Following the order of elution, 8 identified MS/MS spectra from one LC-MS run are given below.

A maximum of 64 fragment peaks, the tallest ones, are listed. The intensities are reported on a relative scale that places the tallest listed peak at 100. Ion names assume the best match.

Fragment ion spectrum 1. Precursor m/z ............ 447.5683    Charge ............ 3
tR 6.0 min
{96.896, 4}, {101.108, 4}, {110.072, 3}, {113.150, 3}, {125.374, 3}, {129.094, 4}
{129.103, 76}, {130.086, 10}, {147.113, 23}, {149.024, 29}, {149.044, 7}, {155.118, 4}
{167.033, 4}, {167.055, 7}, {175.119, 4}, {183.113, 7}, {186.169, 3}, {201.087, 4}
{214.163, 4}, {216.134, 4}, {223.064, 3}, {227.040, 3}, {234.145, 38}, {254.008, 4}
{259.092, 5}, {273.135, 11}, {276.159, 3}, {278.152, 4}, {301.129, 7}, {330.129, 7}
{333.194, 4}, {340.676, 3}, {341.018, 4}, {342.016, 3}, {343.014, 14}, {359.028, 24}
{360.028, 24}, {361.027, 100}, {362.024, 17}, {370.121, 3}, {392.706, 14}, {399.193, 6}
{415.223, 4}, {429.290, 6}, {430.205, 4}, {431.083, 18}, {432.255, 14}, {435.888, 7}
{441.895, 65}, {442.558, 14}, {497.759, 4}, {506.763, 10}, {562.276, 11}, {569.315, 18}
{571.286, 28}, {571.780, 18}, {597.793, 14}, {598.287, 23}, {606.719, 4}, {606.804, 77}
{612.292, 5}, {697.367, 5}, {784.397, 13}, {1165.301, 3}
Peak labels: 147.113 -> y1 +K; 276.159 -> y2 +E; 432.255 -> y3 +R; 569.315 -> y4 +H; 697.367 -> y5 +Q; 784.397 -> y6 +S; 392.706 -> y6^2; 506.763 -> y8^2 +EV; 571.286 -> y9^2 +E; 606.804 -> y10^2 +A; 597.793 -> b10^2; 129.103 -> y1-H2O; 130.086 -> y1-NH3; 415.223 -> y3-NH3; 340.676 -> y5-NH3^2; 497.759 -> y8-H2O^2; 562.276 -> y9-H2O^2; 598.287 -> y10-NH3^2; 183.113 -> b2-NH3; 101.108 -> a1; 441.895 -> precursor-NH3^3; 201.087 -> int AE; 259.092 -> int EE; 330.129 -> int AEE; 110.072 -> imm. H
Best hit: KAEEVSQHREK
Certainty: 99%
Other candidates: none in contention
Calculated monoisotopic mass: 1339.6844 Da
Precursor mass error: -1.0 ppm
Bond coverage: 9 of 10
Observed mass: 1339.683 Da

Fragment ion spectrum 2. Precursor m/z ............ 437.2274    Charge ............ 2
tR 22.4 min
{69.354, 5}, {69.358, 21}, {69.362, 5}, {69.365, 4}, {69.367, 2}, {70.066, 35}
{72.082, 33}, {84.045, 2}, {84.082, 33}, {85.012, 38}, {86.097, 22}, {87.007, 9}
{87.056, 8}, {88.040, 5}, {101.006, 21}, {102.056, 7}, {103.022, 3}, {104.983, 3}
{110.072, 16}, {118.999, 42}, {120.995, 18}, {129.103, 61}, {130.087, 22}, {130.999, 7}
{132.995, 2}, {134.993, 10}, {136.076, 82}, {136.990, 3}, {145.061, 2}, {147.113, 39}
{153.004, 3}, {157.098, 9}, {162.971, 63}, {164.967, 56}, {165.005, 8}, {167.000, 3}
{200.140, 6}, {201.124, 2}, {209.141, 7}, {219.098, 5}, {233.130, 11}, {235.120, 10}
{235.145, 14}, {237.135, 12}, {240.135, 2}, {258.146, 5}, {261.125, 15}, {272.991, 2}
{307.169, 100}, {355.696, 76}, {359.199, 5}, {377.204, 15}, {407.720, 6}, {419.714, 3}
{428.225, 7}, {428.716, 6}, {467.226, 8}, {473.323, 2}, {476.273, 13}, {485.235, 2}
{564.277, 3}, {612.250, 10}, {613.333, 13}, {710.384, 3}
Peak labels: 147.113 -> y1 +K; 377.204 -> y3 +TE; 476.273 -> y4 +V; 613.333 -> y5 +H; 307.169 -> y5^2; 710.384 -> y6 +P; 355.696 -> y6^2; 261.125 -> b2 +YP; 129.103 -> y1-H2O; 130.087 -> y1-NH3; 258.146 -> y2-H2O; 233.130 -> a2; 428.225 -> precursor-H2O^2; 428.716 -> precursor-NH3^2; 201.124 -> int VT; 209.141 -> int HV-CO; 235.120 -> int PH; 237.135 -> int HV; 467.226 -> int HVTE; 564.277 -> int PHVTE; 70.066 -> imm. P; 72.082 -> imm. V; 84.045 -> imm. E-H2O; 84.082 -> imm. K-NH3; 102.056 -> imm. E; 110.072 -> imm. H; 136.076 -> imm. Y
Best hit: YPHVTEK
Certainty: 99%
Other candidates: none in contention
Calculated monoisotopic mass: 872.4392 Da
Precursor mass error: +1.2 ppm
Bond coverage: 5 of 6
Observed mass: 872.440 Da

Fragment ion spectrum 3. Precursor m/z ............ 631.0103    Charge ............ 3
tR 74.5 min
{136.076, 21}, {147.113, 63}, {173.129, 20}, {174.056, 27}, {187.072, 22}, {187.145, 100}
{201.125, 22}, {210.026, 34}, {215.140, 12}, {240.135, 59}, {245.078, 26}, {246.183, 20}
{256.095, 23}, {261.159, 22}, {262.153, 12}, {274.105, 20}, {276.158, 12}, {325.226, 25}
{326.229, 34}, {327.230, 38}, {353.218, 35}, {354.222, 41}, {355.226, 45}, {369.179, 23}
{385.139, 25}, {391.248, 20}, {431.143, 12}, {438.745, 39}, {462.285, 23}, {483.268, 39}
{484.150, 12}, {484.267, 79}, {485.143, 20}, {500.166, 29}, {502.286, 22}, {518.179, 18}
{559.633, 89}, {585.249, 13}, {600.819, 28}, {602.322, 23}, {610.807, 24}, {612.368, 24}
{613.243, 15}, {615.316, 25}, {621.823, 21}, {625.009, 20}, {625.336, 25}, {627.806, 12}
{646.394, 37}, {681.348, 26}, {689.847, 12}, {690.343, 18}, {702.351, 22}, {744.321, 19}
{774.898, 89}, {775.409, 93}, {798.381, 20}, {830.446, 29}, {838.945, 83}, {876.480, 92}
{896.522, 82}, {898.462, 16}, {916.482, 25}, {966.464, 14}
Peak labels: 147.113 -> y1 +K; 646.394 -> y5; 876.480 -> y7 +TE; 438.745 -> y7^2; 689.847 -> y12^2; 774.898 -> y14^2 +GL; 838.945 -> y15^2 +K; 559.633 -> y15^3; 215.140 -> b2 +TL; 916.482 -> b9; 830.446 -> y15-NH3^2; 325.226 -> b3-H2O; 898.462 -> b9-H2O; 187.145 -> a2; 625.009 -> precursor-H2O^3; 625.336 -> precursor-NH3^3; 690.343 -> y12^2+i
Best hit: TLKGLNSDSVTEETLRK
Certainty: 90%
Other candidates: none in contention
Calculated monoisotopic mass: 1890.0058 Da
Precursor mass error: +1.7 ppm
Bond coverage: 7 of 16
Observed mass: 1890.009 Da

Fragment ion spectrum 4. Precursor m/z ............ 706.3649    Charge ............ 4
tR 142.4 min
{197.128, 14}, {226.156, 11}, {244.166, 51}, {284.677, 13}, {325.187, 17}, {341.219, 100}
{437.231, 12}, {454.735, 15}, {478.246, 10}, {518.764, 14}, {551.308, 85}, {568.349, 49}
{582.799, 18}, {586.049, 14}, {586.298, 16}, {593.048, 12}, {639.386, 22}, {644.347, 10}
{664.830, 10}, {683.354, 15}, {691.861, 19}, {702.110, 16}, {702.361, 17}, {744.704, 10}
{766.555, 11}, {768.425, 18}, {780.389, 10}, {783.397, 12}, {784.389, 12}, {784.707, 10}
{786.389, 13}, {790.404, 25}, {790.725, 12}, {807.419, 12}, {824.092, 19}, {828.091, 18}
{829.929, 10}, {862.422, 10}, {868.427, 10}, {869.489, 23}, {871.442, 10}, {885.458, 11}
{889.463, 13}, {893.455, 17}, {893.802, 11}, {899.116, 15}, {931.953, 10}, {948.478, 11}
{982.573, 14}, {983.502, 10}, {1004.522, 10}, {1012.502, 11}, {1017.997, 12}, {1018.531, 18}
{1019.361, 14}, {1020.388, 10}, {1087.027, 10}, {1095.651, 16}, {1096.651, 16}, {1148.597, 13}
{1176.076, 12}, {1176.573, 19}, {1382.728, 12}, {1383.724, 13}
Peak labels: 244.166 -> y2 +PK; 341.219 -> y3 +P; 1148.597 -> y10; 1382.728 -> y12 +PH; 691.861 -> y12^2; 829.929 -> y14^2 +YI; 226.156 -> b2 +KP; 644.347 -> b5 +RFD; 807.419 -> b6 +Y; 454.735 -> b7^2 +T; 518.764 -> b8^2 +Q; 582.799 -> b9^2 +Q; 828.091 -> b20^3; 683.354 -> y12-NH3^2; 885.458 -> y15-NH3^2; 790.404 -> b6-NH3; 1176.076 -> b19-H2O^2; 1176.573 -> b19-NH3^2; 702.110 -> precursor-NH3^4; 702.361 -> precursor-NH3^4+i; 1383.724 -> y12+i
Best hit: KPRFDYTQQYIPHGYMELTIPPK
Certainty: 90%
Other candidates: none in contention
Calculated monoisotopic mass: 2821.4262 Da
Precursor mass error: +1.5 ppm
Bond coverage: 10 of 22
Observed mass: 2821.430 Da

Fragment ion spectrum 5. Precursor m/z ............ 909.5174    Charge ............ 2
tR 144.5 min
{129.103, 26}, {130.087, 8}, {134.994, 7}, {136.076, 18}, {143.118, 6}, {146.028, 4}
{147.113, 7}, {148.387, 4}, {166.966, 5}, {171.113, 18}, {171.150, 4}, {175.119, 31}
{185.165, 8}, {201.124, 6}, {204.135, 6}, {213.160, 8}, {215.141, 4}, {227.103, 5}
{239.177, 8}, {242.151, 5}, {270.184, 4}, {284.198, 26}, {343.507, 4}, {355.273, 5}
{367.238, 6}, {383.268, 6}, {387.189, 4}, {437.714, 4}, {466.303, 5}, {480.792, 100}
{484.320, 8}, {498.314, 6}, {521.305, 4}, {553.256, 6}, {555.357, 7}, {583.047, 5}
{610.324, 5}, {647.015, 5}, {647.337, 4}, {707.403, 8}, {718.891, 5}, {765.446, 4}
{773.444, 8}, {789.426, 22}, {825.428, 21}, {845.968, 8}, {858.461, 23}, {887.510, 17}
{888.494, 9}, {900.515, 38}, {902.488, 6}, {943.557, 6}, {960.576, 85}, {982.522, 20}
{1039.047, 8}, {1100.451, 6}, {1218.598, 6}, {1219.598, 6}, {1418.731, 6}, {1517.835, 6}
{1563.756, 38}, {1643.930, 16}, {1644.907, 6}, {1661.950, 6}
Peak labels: 175.119 -> y1 +R; 960.576 -> y9; 480.792 -> y9^2; 171.113 -> b2 +VA; 284.198 -> b3 +L; 383.268 -> b4 +V; 484.320 -> b5 +T; 555.357 -> b6 +A; 858.461 -> b9 +STD; 1643.930 -> b17; 498.314 -> y4-NH3; 773.444 -> y7-NH3; 943.557 -> y9-NH3; 1418.731 -> y14-NH3; 1517.835 -> y15-NH3; 466.303 -> b5-H2O; 143.118 -> a2; 355.273 -> a4; 900.515 -> precursor-H2O^2; 185.165 -> int LV-CO; 201.124 -> int VT; 213.160 -> int LV; 387.189 -> int TDGI
Best hit: VALVTASTDGIGFAIARR
Certainty: 90%
Other candidates: none in contention
Calculated monoisotopic mass: 1817.0159 Da
Precursor mass error: +2.4 ppm
Bond coverage: 7 of 17
Observed mass: 1817.020 Da

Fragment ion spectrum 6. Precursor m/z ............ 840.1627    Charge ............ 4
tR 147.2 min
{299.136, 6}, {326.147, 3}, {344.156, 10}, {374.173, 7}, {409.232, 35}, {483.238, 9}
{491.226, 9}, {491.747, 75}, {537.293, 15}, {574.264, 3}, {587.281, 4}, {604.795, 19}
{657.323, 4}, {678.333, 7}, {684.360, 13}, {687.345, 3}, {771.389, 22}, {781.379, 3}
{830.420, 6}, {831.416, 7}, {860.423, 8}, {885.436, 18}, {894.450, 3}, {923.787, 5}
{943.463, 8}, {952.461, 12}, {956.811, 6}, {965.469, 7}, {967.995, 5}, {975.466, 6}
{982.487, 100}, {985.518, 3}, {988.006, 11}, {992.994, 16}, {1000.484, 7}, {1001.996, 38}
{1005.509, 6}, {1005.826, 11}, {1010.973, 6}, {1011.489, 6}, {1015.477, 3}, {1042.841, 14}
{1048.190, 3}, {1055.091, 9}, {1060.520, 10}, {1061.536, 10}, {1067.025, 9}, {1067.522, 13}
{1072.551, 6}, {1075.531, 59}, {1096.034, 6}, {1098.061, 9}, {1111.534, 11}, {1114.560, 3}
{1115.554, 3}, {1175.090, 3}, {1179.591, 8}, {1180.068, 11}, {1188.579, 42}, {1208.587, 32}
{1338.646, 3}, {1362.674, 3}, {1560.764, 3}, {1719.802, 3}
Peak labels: 409.232 -> y3 +PHR; 537.293 -> y4 +Q; 684.360 -> y5 +F; 771.389 -> y6 +S; 885.436 -> y7 +N; 982.487 -> y8 +P; 491.747 -> y8^2; 1111.534 -> y9 +E; 1208.587 -> y10 +P; 604.795 -> y10^2; 678.333 -> y11^2 +F; 1098.061 -> y19^2; 1179.591 -> y20^2 +Y; 1005.509 -> y25^3; 1048.190 -> y26^3 +Q; 344.156 -> b3 +NTQ; 491.226 -> b4 +F; 1000.484 -> b8; 860.423 -> b14^2; 952.461 -> b16^2 +PS; 1001.996 -> b17^2 +V; 1075.531 -> b18^2 +F; 1188.579 -> b20^2 +PE; 965.469 -> y8-NH3; 483.238 -> y8-NH3^2; 1338.646 -> y11-NH3; 326.147 -> b3-H2O; 943.463 -> b16-H2O^2; 992.994 -> b17-H2O^2; 1067.025 -> b18-NH3^2; 1115.554 -> b19-NH3^2; 1180.068 -> b20-NH3^2; 299.136 -> int PNS; 374.173 -> int FPE; 574.264 -> int PNSFQ; 657.323 -> int PSVFPE; 1067.522 -> b18-NH3^2+i
Best hit: NTQFVLC(cam)HYVVSRDPSVFPEPNSFQPHR
Certainty: 99%
Other candidates: none in contention
Calculated monoisotopic mass: 3356.6149 Da
Precursor mass error: +2.0 ppm
Bond coverage: 16 of 27
Observed mass: 3356.622 Da

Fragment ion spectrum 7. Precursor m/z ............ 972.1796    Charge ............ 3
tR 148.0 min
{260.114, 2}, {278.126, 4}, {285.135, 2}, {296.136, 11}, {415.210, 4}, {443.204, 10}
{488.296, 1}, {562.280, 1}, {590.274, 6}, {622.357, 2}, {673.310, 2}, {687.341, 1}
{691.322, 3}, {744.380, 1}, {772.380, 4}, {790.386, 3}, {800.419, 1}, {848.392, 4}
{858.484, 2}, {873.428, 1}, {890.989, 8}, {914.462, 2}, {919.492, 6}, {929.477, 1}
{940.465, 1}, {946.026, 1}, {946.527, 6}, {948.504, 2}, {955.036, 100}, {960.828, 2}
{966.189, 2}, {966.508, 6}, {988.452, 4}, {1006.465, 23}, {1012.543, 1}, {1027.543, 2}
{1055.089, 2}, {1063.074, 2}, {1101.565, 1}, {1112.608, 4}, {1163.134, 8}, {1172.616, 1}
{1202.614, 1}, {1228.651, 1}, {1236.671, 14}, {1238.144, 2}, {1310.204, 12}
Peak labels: 488.296 -> y4; 858.484 -> y7 +QLE; 1101.565 -> y9 +NE; 1202.614 -> y10 +T; 955.036 -> y16^2; 1012.543 -> y17^2 +D; 1063.074 -> y18^2 +T; 1112.608 -> y19^2 +V; 1163.134 -> y20^2 +T; 1236.671 -> y21^2 +F; 1310.204 -> y22^2 +F; 919.492 -> y23^3 +H; 948.504 -> y24^3 +S; 296.136 -> b3 +ASH; 443.204 -> b4 +F; 590.274 -> b5 +F; 691.322 -> b6 +T; 790.386 -> b7 +V; 1006.465 -> b9 +TD; 687.341 -> b12^2 +PRN; 800.419 -> b14^2 +IL; 946.026 -> y16-H2O^2; 946.527 -> y16-NH3^2; 278.126 -> b3-H2O; 673.310 -> b6-H2O; 772.380 -> b7-H2O; 873.428 -> b8-H2O; 988.452 -> b9-H2O; 415.210 -> a4; 562.280 -> a5; 966.508 -> precursor-NH3^3; 285.135 -> int HF
Best hit: ASHFFTVTDPRNILLTNEQLENARK
Certainty: 99%
Other candidates: none in contention
Calculated monoisotopic mass: 2913.5097 Da
Precursor mass error: +2.5 ppm
Bond coverage: 15 of 24
Observed mass: 2913.517 Da

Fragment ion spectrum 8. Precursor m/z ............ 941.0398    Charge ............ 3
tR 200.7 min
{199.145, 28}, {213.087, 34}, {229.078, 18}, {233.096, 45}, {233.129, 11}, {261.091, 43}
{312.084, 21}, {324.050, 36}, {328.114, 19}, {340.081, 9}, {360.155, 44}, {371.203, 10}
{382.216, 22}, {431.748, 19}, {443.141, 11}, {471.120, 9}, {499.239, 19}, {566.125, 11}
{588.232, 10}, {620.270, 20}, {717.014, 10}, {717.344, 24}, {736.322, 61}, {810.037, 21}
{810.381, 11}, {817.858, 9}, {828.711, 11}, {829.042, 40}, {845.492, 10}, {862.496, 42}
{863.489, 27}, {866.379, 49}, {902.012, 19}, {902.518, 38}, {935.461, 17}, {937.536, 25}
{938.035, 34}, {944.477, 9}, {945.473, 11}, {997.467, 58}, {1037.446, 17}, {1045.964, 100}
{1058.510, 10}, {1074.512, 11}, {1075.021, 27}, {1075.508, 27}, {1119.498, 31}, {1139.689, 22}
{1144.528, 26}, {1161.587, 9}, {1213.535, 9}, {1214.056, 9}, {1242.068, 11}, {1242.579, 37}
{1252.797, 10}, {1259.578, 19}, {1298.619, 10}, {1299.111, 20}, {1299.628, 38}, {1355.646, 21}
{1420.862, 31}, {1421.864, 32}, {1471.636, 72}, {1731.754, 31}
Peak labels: 371.203 -> y3 +HSK; 997.467 -> y8; 499.239 -> y8^2; 1144.528 -> y9 +F; 1259.578 -> y10 +D; 1471.636 -> y12 +PD; 736.322 -> y12^2; 817.858 -> y13^2 +Y; 1731.754 -> y14 +P; 866.379 -> y14^2; 1045.964 -> y17^2 +PDF; 1119.498 -> y18^2 +F; 1037.446 -> y17-NH3^2; 213.087 -> b2-CH4SO; 328.114 -> int PDD; 360.155 -> int FPD; 588.232 -> int PYPDD; 620.270 -> int PDFPY
Best hit: EM(ox)M(ox)C(cam)FPDFPYPDDFPNFMHHSK
Certainty: 90%
Other candidates: none in contention
Calculated monoisotopic mass: 2820.1117 Da
Precursor mass error: -5.0 ppm
Bond coverage: 9 of 21
Observed mass: 2820.098 Da

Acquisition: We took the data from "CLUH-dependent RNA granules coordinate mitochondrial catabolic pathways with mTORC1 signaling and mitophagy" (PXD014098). Sample origin: Mus musculus. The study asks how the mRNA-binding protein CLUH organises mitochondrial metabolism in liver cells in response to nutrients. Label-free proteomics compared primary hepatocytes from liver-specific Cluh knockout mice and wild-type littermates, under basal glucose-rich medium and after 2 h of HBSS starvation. Sample details: material: primary hepatocytes; genotype: liver-specific Cluh knockout. The peptides come from proteins digested with trypsin. These are HCD spectra acquired on Q Exactive.